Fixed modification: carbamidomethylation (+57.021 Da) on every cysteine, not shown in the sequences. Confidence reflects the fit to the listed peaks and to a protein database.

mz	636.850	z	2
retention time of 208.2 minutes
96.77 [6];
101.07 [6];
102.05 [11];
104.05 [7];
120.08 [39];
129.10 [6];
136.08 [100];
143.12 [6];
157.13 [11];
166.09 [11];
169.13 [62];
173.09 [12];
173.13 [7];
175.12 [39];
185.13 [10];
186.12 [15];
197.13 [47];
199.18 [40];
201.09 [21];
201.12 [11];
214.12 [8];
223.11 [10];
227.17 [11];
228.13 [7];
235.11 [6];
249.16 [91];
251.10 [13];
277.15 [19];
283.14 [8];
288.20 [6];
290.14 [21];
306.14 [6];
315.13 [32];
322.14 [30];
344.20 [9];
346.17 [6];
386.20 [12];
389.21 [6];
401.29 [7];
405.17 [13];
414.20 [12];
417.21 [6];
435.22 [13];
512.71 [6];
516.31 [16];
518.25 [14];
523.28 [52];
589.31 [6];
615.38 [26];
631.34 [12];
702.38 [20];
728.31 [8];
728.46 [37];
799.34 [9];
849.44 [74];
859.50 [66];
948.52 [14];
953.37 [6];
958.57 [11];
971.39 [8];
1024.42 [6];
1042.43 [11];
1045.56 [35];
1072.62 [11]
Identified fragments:
175.12	y1
288.20	y2
401.29	y3
516.31	y4
615.38	y5
728.46	y6
859.50	y7
958.57	y8
1072.62	y9
201.09	b2
315.13	b3
414.20	b4
173.09	a2
386.20	a4
344.20	int. VMI
102.05	imm E
104.05	imm M
Call: AENVMIVDLLR
Confidence in the match: 99%
Modifications: none
Matched intensity: 26%
Backbone bonds with an ion: 9 of 10
Residues the ladder does not order: A1-E2

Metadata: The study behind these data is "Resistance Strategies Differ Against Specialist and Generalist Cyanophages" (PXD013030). Recorded for this sample: organism: Synechococcus; treatment: cyanophage infection. The peptides come from proteins digested with trypsin. Peptides were fragmented with HCD and the spectra were recorded on Q Exactive.